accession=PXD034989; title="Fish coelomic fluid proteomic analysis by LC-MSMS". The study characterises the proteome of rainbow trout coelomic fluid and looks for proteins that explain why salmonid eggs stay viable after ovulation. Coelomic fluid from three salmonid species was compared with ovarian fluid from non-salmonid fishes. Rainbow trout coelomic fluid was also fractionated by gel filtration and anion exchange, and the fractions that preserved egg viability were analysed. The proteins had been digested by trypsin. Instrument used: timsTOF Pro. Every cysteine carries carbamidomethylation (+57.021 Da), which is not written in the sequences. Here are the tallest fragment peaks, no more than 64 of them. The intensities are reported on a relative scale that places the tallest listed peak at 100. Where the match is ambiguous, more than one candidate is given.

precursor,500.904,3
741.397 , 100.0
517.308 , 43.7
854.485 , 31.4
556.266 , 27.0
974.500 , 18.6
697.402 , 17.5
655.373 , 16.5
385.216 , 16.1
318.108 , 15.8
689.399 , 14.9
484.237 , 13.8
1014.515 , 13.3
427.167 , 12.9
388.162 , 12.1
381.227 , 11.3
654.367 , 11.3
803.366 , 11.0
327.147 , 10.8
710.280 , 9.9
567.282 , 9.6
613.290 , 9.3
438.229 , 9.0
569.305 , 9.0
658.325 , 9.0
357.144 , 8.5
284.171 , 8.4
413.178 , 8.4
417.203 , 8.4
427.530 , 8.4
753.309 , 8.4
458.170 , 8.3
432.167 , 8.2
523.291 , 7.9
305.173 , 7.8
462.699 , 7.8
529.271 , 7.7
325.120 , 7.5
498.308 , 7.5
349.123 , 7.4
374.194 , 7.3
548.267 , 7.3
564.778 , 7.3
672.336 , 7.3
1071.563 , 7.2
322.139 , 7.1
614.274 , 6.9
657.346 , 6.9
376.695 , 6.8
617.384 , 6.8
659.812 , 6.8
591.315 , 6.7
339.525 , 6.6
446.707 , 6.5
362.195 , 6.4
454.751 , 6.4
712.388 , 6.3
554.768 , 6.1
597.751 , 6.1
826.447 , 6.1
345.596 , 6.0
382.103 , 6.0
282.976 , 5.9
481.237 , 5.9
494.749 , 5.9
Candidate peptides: {"GEWNCISHTQLR": 0.99}
PTMs: only the fixed ones; Formula: C63H97N21O20S
Explained peaks: 362.195 [y6-H2O²⁺] | 388.162 [int. NCI] | 517.308 [y4] | 556.266 [y9-NH3²⁺] | 564.778 [y9²⁺] | 654.367 [y5] | 741.397 [y6] | 854.485 [y7] | 1014.515 [y8]